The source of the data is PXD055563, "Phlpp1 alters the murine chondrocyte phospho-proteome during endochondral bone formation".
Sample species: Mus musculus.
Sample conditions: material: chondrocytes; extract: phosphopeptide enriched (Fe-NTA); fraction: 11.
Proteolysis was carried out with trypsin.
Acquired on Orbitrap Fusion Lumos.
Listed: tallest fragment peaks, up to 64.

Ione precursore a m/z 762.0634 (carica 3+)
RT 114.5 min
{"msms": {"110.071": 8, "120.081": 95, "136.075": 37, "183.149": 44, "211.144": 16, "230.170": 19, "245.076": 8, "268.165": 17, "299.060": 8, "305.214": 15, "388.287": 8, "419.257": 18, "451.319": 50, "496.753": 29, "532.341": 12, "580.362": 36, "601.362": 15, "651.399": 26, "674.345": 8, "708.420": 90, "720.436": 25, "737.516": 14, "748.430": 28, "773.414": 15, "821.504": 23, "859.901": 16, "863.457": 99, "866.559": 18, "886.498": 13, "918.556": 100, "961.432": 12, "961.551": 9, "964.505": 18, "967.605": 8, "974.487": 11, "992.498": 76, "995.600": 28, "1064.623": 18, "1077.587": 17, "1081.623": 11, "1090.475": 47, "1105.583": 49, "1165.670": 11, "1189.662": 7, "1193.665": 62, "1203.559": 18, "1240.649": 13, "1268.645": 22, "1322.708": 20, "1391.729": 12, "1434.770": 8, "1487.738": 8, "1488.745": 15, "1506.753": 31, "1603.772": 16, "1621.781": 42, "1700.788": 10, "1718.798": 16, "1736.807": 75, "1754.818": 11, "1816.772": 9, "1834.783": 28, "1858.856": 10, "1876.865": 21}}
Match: [TMTpro]-NLS[Phospho]FDELYPLGAEK[TMTpro] (very high)
Elemental formula: C89[13C]14H161N18[15N]4O33P; Calculated mass: 2283.1685 Da; Precursor mass error: -0.1 ppm; Explained intensity: 57%; Cleavages seen: 11 of 13; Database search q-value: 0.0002; Source protein: Protein ELYS (Ahctf1, Q8CJF7); Position in protein: 1539-1552; Precursor neutral mass: 2283.168 Da; Stretches of unproven order: S3-D5
Peak assignments: immonium F (120.081) | immonium Y (136.075) | int. PL-CO (183.149) | int. PL (211.144) | int. DE (245.076) | int. PLG (268.165) | cleaved tag (305.214) | b(1)+ (419.257) | y(1)+ (451.319) | b(2)+ (532.341) | y(2)+ (580.362) | b(3)-H3PO4+ (601.362) | y(3)+ (651.399) | y(4)+ (708.420) | b(4)-H3PO4+ (748.430) | y(5)+ (821.504) | b(5)-H3PO4+ (863.457) | y(6)+ (918.556) | b(5)+ (961.432) | b(6)-H3PO4+ (992.498) | y(7)+ (1081.623) | b(6)+ (1090.475) | b(7)-H3PO4+ (1105.583) | b(7)+ (1203.559) | b(8)-H3PO4+ (1268.645)